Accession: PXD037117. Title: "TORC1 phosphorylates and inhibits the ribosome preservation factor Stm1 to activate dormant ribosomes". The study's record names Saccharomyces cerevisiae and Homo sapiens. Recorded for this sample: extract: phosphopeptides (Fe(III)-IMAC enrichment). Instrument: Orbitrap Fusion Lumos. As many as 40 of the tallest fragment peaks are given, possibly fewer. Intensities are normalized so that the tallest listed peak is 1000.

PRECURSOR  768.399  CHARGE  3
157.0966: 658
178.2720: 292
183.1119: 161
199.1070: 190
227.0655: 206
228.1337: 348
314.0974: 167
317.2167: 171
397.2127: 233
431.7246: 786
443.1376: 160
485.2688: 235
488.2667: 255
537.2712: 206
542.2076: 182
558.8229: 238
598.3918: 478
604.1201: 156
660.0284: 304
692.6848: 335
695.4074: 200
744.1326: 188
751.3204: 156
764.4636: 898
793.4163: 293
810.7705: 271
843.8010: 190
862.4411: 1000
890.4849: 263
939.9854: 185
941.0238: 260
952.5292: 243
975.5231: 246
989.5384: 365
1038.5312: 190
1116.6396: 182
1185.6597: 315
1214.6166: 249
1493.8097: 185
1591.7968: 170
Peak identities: no ion series assigned
Peptide matches: no reliable match